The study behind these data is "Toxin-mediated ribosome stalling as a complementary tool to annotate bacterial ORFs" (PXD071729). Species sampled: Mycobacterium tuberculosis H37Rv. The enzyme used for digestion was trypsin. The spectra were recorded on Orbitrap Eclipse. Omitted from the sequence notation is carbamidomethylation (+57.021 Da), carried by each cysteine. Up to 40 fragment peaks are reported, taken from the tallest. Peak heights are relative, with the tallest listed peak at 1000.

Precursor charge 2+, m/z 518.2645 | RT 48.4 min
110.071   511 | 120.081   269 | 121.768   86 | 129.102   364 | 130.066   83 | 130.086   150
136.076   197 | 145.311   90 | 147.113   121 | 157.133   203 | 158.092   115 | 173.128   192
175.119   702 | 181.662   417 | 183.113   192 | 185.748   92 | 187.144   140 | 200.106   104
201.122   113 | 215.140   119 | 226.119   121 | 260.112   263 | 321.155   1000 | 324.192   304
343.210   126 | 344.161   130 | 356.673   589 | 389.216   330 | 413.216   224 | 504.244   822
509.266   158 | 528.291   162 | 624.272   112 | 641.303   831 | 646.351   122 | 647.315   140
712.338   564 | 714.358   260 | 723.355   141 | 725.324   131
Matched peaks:
- 175.12: y1
- 389.22: y3
- 504.24: y4
- 641.30: y5
- 321.16: y5^2
- 712.34: y6
- 356.67: y6^2
- 413.22: y7^2
- 324.19: b3
- 647.32: b6
- 158.09: y1-NH3
- 624.27: y5-NH3
- 183.11: a2
- 509.27: prec-H2O^2
- 110.07: imm H
Possible peptides:
  (-17.03)-QVLAHDVDR | 0.99
Modifications: cyclisation to pyroglutamate on the N-terminus | Chemical formula: C44H70N14O15 | Precursor mass error: -0.1 ppm | Explained intensity: 61% | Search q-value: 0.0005 | Organism: Mycobacterium tuberculosis